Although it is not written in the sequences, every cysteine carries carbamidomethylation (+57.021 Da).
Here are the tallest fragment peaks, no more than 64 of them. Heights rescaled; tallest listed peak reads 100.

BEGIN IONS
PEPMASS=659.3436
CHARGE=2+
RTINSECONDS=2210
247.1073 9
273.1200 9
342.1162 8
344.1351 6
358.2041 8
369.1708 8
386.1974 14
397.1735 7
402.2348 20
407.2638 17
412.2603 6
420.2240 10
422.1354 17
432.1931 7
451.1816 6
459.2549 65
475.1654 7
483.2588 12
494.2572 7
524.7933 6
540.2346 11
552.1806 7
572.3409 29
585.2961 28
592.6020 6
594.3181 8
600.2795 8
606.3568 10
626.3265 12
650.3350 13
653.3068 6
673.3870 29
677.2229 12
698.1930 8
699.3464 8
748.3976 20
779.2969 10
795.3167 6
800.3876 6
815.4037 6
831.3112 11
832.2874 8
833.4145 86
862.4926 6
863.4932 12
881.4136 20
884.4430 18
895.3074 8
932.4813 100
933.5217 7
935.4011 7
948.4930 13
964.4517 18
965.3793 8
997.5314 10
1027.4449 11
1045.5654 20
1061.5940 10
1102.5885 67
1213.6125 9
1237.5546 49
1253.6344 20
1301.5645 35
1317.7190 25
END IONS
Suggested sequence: NTGIVCTLGPASK
Conf.: firm
Modified residues: only the fixed ones; Calculated monoisotopic mass: 1316.6758 Da; Precursor mass error: -2.4 ppm; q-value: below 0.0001; Stretches of unproven order: N1-T2, P10-K13
Peak identities: 273.1200 = b3, 369.1708 = b4-NH3, 386.1974 = b4, 402.2348 = y4, 432.1931 = int CTLG, 459.2549 = y5, 572.3409 = y6, 650.3350 = precursor-H2O²⁺, 673.3870 = y7, 815.4037 = y8-H2O, 833.4145 = y8, 932.4813 = y9, 1045.5654 = y10, 1102.5885 = y11

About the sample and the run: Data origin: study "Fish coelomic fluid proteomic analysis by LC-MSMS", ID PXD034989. Proteins were digested with trypsin. Spectrometer: timsTOF Pro.